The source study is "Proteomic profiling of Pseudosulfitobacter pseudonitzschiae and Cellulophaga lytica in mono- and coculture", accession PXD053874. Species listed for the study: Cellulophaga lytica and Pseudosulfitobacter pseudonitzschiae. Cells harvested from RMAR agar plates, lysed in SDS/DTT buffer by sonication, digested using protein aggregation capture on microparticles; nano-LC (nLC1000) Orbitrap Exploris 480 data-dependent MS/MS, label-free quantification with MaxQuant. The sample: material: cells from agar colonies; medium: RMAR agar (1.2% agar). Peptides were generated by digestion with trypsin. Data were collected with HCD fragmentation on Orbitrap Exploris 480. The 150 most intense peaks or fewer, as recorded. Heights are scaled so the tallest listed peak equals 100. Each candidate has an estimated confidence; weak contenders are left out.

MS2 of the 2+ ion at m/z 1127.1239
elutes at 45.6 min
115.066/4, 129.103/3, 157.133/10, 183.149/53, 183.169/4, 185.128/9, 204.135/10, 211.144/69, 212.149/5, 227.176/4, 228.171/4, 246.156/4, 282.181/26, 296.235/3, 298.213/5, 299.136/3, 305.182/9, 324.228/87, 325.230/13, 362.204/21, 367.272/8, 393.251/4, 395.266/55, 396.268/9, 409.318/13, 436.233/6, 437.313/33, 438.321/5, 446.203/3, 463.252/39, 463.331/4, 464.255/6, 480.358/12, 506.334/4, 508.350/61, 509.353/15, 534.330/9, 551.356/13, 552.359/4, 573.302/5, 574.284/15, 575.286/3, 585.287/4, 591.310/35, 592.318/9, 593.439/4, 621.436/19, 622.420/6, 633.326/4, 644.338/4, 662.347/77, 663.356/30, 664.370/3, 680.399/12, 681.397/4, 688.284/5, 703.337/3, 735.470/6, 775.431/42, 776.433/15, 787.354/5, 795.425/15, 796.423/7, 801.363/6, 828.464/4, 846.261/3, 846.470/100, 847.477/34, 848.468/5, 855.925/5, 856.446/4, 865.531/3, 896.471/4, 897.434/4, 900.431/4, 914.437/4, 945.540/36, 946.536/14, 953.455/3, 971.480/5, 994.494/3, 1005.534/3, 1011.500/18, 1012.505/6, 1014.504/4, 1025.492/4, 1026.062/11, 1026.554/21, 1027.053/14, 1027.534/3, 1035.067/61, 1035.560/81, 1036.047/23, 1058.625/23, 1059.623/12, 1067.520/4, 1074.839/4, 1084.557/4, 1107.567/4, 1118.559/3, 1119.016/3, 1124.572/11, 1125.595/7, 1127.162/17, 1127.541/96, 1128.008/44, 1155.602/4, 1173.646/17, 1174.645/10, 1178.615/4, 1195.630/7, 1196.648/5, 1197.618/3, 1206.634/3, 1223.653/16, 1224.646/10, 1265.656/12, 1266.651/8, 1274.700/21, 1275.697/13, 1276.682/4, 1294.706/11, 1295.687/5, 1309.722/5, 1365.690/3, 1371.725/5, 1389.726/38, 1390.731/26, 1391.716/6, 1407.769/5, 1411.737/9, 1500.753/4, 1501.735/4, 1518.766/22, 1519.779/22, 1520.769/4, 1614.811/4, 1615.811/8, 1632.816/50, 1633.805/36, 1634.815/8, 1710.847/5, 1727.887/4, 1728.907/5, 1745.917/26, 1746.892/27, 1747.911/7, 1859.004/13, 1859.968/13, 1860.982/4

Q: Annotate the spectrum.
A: y2 +GK 204.135 | y3 +T 305.182 | y4 +G 362.204 | y5 +T 463.252 | y6 +Q 591.310 | y7 +A 662.347 | y8 +L 775.431 | y9 +A 846.470 | y10 +V 945.540 | y11 +L 1058.625 | y12 +D 1173.646 | y13 +T 1274.700 | y14 +D 1389.726 | y15 +E 1518.766 | y16 +N 1632.816 | y17 +L 1745.917 | y20++ +PIL 1035.067 | b2 +AI 185.128 | b3 +P 282.181 | b4 +I 395.266 | b5 +L 508.350 | b6 +L 621.436 | b7 +N 735.470 | b11 1195.630 | b13 +LV 1407.769 | y1-H2O 129.103 | y6-H2O 573.302 | y6-NH3 574.284 | y7-H2O 644.338 | y9-H2O 828.464 | y14-H2O 1371.725 | y15-H2O 1500.753 | y15-NH3 1501.735 | y16-H2O 1614.811 | y17-H2O 1727.887 | y20-H2O++ 1026.062 | y20-NH3++ 1026.554 | a2 157.133 | a4 367.272 | a5 480.358 | a6 593.439 | internal-IP-CO 183.149 | internal-IP 211.144 | internal-IL 227.176 | internal-IPI 324.228 | internal-IPIL 437.313 | internal-PILLN 551.356 | internal-PILLNE 680.399 | internal-IP M+1 212.149 | internal-IPI M+1 325.230 | b4 M+1 396.268 | internal-IPIL M+1 438.321 | y5 M+1 464.255 | b5 M+1 509.353 | internal-PILLN M+1 552.359 | y6-NH3 M+1 575.286 | y6 M+1 592.318 | y7 M+1 663.356 | internal-PILLNE M+1 681.397 | y8 M+1 776.433 | y9 M+1 847.477 | y10 M+1 946.536 | y20-NH3++ M+1 1027.053 | y20++ M+1 1035.560 | y11 M+1 1059.623 | y12 M+1 1174.645 | y13 M+1 1275.697 | y14 M+1 1390.731 | y15 M+1 1519.779 | y15 M+2 1520.769

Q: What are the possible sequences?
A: AIPILLNEDTDLVALAQTGTGK (high, 99%)

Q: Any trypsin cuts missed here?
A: Count: 0.

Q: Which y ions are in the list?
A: y2, y3, y4, y5, y6, y7, y8, y9, y10, y11, y12, y13, y14, y15, y16, y17 and y20.

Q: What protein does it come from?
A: RNA helicase (Celly_0324, F0RHQ0, Cellulophaga lytica), residues 32 to 53.